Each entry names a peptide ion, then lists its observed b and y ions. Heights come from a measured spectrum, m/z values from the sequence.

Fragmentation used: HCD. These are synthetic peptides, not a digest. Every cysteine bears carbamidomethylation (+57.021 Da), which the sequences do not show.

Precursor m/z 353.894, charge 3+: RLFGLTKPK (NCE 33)
147.113 1600 [y1]
237.158 200 [y4(2+)]
244.166 10000 [y2]
270.192 5200 [b2]
372.261 1100 [y3]
417.261 2100 [b3]
473.308 2200 [y4]
474.282 9399 [b4]
586.392 300 [y5]
587.366 800 [b5]
643.414 600 [y6]
688.414 300 [b6]
816.509 200 [b7]

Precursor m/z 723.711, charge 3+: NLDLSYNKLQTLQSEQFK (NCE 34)
147.113 2800 [y1]
228.134 10000 [b2]
294.181 3601 [y2]
343.161 4600 [b3]
422.240 1801 [y3]
456.245 400 [b4]
543.277 400 [b5]
551.282 1400 [y4]
638.314 4700 [y5]
645.838 300 [b11(2+)]
675.375 1000 [y11(2+)]
702.380 600 [b12(2+)]
706.341 600 [b6]
732.396 1300 [y12(2+)]
766.373 3401 [y6]
813.928 1100 [y13(2+)]
857.444 1600 [y14(2+)]
879.457 3101 [y7]
913.986 900 [y15(2+)]
971.499 2200 [y16(2+)]
980.505 5000 [y8]
1061.563 700 [b9]
1108.563 4099 [y9]
1189.621 300 [b10]
1221.647 4099 [y10]
1349.742 800 [y11]
1463.785 800 [y12]

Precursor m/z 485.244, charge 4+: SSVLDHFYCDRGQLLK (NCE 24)
175.071 1200 [b2]
274.140 100 [b3]
479.575 600 [y11(3+)]
517.917 900 [y12(3+)]
555.612 4700 [y13(3+)]
576.795 400 [y9(2+)]
588.635 10000 [y14(3+)]
617.645 3501 [y15(3+)]
650.329 500 [y10(2+)]
718.859 300 [y11(2+)]
776.372 500 [y12(2+)]
783.344 100 [b13(2+)]
832.914 200 [y13(2+)]
839.886 100 [b14(2+)]

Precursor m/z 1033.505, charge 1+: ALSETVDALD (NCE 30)
185.128 7617 [b2]
272.160 9204 [b3]
401.203 9048 [b4]
502.251 10000 [b5]
716.346 6982 [b7]

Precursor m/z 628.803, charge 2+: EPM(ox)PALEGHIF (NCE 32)
166.086 1042 [y1]
227.103 417 [b2]
279.170 1666 [y2]
374.138 833 [b3]
416.229 2291 [y3]
442.237 3125 [y8(2+)]
473.251 3958 [y4]
515.755 1042 [y9(2+)]
564.281 625 [y10(2+)]
602.293 3958 [y5]
715.377 3542 [y6]
786.414 2084 [y7]
883.467 10000 [y8]
1030.503 625 [y9]